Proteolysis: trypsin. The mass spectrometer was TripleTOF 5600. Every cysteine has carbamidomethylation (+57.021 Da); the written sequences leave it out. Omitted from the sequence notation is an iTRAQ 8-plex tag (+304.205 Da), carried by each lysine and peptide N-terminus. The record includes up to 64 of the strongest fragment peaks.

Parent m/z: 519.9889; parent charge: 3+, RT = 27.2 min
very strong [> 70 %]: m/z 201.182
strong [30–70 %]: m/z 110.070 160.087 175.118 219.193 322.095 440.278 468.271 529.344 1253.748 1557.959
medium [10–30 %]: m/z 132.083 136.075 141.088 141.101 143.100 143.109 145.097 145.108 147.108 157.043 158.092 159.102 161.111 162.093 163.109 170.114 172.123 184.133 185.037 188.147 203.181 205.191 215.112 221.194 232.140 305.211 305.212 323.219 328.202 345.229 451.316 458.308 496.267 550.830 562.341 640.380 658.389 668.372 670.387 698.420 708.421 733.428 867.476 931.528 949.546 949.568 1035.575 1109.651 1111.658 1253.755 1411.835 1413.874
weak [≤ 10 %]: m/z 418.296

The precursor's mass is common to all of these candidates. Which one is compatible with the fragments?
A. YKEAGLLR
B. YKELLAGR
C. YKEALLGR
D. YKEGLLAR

C, YKEALLGR. Matches among the b and y ions: 6 for A, 5 for B, 8 for C and 4 for D.

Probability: 0.99
Fragment assignments:
- y1, 175.118
- y2, 232.140
- y3, 345.229
- y4, 458.308
- y5, 529.344
- y6, 658.389
- b1, 468.271
- b4++, 550.830
- y1-NH3, 158.092
- y2-NH3, 215.112
- y3-NH3, 328.202
- y6-H2O, 640.380
- a1, 440.278
- prec, 1557.959
- Imm-Y, 136.075
- whole tag, 305.212